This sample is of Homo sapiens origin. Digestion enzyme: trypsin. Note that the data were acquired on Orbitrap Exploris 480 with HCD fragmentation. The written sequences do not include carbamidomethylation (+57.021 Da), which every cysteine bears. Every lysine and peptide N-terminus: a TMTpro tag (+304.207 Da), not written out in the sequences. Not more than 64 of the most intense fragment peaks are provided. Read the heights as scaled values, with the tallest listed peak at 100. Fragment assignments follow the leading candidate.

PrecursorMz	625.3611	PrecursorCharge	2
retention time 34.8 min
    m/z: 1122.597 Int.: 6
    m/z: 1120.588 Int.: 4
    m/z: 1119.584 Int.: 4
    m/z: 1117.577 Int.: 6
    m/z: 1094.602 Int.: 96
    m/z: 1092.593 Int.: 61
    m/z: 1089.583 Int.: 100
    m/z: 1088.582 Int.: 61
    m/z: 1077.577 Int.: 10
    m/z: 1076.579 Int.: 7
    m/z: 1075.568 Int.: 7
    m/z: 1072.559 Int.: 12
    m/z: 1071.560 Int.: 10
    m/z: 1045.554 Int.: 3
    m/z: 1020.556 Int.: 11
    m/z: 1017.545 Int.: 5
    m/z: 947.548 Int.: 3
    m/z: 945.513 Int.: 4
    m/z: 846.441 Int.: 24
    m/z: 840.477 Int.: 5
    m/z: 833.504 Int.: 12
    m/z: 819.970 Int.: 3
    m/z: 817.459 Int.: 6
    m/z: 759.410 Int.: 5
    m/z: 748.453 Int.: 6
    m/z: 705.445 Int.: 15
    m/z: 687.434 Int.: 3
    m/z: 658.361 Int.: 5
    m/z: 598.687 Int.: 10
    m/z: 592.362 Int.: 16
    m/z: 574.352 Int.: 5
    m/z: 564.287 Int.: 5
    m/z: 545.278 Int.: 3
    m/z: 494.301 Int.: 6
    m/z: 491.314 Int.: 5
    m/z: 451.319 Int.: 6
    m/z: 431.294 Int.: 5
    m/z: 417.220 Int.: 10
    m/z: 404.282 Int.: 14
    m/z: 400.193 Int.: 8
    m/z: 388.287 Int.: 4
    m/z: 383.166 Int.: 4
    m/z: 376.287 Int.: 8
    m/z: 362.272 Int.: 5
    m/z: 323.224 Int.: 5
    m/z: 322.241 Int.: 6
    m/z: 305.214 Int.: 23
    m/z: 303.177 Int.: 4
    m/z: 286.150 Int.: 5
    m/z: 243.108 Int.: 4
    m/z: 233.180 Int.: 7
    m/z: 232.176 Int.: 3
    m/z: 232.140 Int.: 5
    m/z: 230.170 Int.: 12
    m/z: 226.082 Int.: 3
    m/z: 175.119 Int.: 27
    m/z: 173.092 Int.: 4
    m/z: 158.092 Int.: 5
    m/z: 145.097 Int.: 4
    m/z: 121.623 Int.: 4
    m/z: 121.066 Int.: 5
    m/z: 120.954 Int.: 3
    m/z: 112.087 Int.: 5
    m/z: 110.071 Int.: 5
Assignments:
ion	m/z
y1 +R	175.12
y2 +Q	303.18
y3 +N	417.22
y4 +Q	545.28
y5 +L	658.36
y6 +T	759.41
y7 +S	846.44
b1 +V	404.28
b2 +S	491.31
b3 +T	592.36
b4 +L	705.45
b5 +Q	833.50
b6 +N	947.55
y1-NH3	158.09
y2-NH3	286.15
y3-NH3	400.19
b3-H2O	574.35
b4-H2O	687.43
a1	376.29
imm R-NH3	112.09
intact tag	305.21
ID: VSTLQNQR, very high, 99%
Chemical formula: C46[13C]7H93N15[15N]2O17 | Monoisotopic mass: 1248.7111 Da | Precursor error: -2.8 ppm | Matched intensity: 27% | Bond coverage: 7 of 7 | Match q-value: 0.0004 | From protein: Integrin alpha-M (ITGAM, P11215) | Protein's organism: Homo sapiens